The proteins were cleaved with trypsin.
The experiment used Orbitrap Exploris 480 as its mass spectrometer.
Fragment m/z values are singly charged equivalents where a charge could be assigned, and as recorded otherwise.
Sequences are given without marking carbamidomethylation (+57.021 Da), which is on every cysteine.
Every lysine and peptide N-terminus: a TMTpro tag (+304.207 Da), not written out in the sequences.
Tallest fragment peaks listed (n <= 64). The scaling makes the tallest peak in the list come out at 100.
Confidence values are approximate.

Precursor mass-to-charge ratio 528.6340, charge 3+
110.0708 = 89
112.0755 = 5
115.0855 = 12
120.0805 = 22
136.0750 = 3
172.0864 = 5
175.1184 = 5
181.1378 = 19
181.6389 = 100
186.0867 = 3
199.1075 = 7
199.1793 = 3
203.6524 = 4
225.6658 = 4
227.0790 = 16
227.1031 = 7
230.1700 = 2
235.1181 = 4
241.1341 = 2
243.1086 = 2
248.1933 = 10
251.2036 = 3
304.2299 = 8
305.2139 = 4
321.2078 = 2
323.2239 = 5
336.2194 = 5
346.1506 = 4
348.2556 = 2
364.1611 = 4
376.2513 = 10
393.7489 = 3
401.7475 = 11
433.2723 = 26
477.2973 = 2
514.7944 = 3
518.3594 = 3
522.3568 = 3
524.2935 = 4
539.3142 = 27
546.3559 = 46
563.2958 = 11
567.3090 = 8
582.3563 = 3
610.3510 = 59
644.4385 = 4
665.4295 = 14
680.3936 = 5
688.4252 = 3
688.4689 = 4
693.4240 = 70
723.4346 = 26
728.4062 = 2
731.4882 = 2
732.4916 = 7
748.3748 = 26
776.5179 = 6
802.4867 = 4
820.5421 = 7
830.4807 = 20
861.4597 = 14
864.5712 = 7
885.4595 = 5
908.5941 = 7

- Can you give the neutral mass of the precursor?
  Neutral mass: 1582.880 Da; formula: (m/z − 1.00728) × 3.

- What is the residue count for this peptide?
  The peptide has 12 residues.

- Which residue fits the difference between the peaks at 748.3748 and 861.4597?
  The step is 113.0849; leucine or isoleucine (L/I) has residue mass 113.0841 and matches it.

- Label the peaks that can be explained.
  y(1)+ +R at 175.1184, y(5)+ at 563.2958, y(7)+ +GQ at 748.3748, y(8)+ +I at 861.4597, b(1)+ +A at 376.2513, b(2)+ +Y at 539.3142, b(3)+ +A at 610.3510, b(4)+ +I at 723.4346, a(1)+ at 348.2556, a(3)+ at 582.3563, GQG internal at 243.1086, imm Y at 136.0750, intact tag at 305.2139

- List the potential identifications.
  AYAIIGQGMISR 99%

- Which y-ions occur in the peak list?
  y1, y5, y7 and y8.

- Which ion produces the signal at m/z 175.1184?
  The ion at m/z 175.1184 is y(1)+, corresponding to the last residue (R), charge 1+.

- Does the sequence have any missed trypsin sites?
  The peptide contains none.